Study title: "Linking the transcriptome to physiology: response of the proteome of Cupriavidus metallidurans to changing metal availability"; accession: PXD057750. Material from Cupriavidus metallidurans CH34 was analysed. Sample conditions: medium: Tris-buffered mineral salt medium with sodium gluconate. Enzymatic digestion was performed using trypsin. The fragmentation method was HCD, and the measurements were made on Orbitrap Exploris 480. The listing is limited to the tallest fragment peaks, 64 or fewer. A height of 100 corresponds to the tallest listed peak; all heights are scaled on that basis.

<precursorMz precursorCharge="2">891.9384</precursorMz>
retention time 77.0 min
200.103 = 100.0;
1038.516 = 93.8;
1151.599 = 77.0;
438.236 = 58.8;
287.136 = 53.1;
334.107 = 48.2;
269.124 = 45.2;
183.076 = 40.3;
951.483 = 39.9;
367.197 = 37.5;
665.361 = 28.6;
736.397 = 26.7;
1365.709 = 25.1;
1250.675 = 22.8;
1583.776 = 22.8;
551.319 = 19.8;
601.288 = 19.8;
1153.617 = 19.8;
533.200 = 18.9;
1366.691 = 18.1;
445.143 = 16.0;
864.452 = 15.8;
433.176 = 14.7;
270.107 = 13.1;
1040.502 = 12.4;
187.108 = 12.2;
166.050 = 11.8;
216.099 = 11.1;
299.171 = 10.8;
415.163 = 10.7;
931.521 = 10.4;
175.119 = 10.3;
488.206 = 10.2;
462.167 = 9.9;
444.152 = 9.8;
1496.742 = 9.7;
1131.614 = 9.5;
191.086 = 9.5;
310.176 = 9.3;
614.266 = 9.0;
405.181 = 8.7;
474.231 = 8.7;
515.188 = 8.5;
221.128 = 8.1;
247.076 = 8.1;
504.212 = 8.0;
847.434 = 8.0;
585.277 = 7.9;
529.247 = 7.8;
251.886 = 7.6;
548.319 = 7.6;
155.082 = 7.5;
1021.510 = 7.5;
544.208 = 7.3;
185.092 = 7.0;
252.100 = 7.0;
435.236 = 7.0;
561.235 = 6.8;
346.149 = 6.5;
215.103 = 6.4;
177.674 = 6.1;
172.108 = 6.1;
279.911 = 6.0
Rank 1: AQSMDVLSSQANIAGYK
How sure: very strong
Modifications: none
Calculated monoisotopic mass: 1781.8618 Da
Precursor error: +0.3 ppm
Share of listed intensity explained: 76%
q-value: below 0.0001
Protein match: NAD(P) transhydrogenase subunit alpha part 1 (pntAa, Q1LJ40)
Residues: 151-167
Protein's organism: Cupriavidus metallidurans
Fragment matches:
200.103 = 100.0 [b2];
1038.516 = 93.8 [y10];
1151.599 = 77.0 [y11];
438.236 = 58.8 [y4];
287.136 = 53.1 [b3];
334.107 = 48.2 [int SMD];
269.124 = 45.2 [b3-H2O];
183.076 = 40.3 [b2-NH3];
951.483 = 39.9 [y9];
367.197 = 37.5 [y3];
665.361 = 28.6 [y6];
736.397 = 26.7 [y7];
1365.709 = 25.1 [y13];
1250.675 = 22.8 [y12];
1583.776 = 22.8 [y15];
551.319 = 19.8 [y5];
601.288 = 19.8 [n/a];
1153.617 = 19.8 [n/a];
533.200 = 18.9 [b5];
1366.691 = 18.1 [n/a];
445.143 = 16.0 [n/a];
864.452 = 15.8 [y8];
433.176 = 14.7 [int SMDV];
270.107 = 13.1 [b3-NH3];
1040.502 = 12.4 [n/a];
187.108 = 12.2 [int DV-CO];
166.050 = 11.8 [n/a];
216.099 = 11.1 [int QS];
299.171 = 10.8 [int ANI];
415.163 = 10.7 [n/a];
931.521 = 10.4 [n/a];
175.119 = 10.3 [n/a];
488.206 = 10.2 [n/a];
462.167 = 9.9 [int QSMD];
444.152 = 9.8 [n/a];
1496.742 = 9.7 [y14];
1131.614 = 9.5 [n/a];
191.086 = 9.5 [n/a];
310.176 = 9.3 [y2];
614.266 = 9.0 [b6-H2O];
405.181 = 8.7 [n/a];
474.231 = 8.7 [n/a];
515.188 = 8.5 [b5-H2O];
221.128 = 8.1 [n/a];
247.076 = 8.1 [int MD];
504.212 = 8.0 [n/a];
847.434 = 8.0 [y8-NH3];
585.277 = 7.9 [n/a];
529.247 = 7.8 [n/a];
251.886 = 7.6 [n/a];
548.319 = 7.6 [n/a];
155.082 = 7.5 [n/a];
1021.510 = 7.5 [y10-NH3];
544.208 = 7.3 [n/a];
185.092 = 7.0 [n/a];
252.100 = 7.0 [n/a];
435.236 = 7.0 [n/a];
561.235 = 6.8 [n/a];
346.149 = 6.5 [n/a];
215.103 = 6.4 [int DV];
177.674 = 6.1 [n/a];
172.108 = 6.1 [a2];
279.911 = 6.0 [n/a]